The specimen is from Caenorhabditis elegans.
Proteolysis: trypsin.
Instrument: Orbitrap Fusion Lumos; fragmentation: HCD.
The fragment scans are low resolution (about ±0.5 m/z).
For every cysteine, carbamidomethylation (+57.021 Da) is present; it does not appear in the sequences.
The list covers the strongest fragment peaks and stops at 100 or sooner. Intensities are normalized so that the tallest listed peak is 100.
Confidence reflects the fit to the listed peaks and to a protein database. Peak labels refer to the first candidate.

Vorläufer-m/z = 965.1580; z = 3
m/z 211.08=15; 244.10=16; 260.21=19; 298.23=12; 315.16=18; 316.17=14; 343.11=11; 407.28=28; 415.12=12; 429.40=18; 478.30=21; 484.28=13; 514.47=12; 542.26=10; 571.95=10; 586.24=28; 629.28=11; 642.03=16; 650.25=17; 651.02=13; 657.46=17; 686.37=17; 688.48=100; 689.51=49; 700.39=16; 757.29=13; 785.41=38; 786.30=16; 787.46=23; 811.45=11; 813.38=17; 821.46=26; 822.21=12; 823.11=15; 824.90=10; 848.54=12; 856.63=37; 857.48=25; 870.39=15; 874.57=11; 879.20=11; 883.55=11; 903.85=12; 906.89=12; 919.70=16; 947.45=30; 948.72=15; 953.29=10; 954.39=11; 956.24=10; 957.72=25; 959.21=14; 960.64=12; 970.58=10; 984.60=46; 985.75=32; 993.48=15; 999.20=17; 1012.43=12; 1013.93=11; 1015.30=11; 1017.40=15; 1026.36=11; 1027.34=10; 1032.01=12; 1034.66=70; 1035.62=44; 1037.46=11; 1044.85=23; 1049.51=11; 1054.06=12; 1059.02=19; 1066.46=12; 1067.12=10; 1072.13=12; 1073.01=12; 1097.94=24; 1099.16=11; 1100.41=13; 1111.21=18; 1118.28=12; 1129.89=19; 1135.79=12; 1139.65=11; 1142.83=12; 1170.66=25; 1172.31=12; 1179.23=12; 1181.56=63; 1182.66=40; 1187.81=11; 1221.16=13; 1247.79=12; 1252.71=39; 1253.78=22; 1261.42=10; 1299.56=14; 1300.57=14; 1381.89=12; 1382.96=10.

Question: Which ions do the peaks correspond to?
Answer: 260.21 = y2 +IK, 407.28 = y3 +F, 478.30 = y4 +A, 688.48 = y6 +PL, 787.46 = y7 +V, 1034.66 = y9 +SC, 1181.56 = y10 +F, 1252.71 = y11 +A, 484.28 = b5, 686.37 = b7 +SD, 785.41 = b8 +V, 984.60 = b10 +AQ, 1170.66 = b11 +W, 1299.56 = b12 +E, 821.46 = b15++ +VNE, 1054.06 = b19++, 856.63 = b9 or b16++, 959.21 = parent-H2O+++, 689.51 = y6 M+1, 786.30 = b8 M+1, 985.75 = b10 M+1, 1035.62 = y9 M+1, 1182.66 = y10 M+1, 1253.78 = y11 M+1, 1300.57 = b12 M+1

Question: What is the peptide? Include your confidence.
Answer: AGVKQSDVAQWEVNEAFSCVPLAFIK (prob. 99%)